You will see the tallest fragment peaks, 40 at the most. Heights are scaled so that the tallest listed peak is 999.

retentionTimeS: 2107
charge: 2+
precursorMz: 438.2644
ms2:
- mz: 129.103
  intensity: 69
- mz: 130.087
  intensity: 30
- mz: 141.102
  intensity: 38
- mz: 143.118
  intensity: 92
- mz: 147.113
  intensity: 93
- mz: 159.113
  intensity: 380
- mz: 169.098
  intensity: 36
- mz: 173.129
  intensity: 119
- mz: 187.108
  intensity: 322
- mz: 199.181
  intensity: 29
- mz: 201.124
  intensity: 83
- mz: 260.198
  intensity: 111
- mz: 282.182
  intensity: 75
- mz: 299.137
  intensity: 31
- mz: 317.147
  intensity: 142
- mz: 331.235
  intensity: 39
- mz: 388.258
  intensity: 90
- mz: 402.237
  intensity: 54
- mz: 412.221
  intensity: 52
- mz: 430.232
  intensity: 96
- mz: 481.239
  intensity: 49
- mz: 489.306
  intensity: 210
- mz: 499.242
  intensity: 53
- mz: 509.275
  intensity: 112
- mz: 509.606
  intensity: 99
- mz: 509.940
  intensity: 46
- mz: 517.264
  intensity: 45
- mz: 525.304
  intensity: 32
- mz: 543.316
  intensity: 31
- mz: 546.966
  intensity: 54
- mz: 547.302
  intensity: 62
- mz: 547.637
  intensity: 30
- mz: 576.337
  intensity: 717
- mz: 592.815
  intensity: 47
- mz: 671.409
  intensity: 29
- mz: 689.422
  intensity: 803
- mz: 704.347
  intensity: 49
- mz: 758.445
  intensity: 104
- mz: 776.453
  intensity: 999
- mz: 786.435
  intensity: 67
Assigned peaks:
ion	m/z
y1 +K	147.113
y2 +I	260.198
y3 +A	331.235
y4 +G	388.258
y5 +T	489.306
y6 +S	576.337
y7 +L	689.422
y8 +S	776.453
b2 +VS	187.108
y1-H2O	129.103
y1-NH3	130.087
y7-H2O	671.409
y8-H2O	758.445
b2-H2O	169.098
b3-H2O	282.182
a2	159.113
internal SL-CO	173.129
internal SL	201.124
internal STGA	317.147
Peptide call: VSLSTGAIK (99%)
Calculated mass: 874.5124 Da
Mass error: +2.1 ppm
Matched intensity: 79%
Bonds covered: 8 of 8
Source protein: Protein cordon-bleu (COBL, O75128)
Neutral mass: 874.514 Da

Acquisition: Sample species: Homo sapiens. Method used for fragmentation: HCD.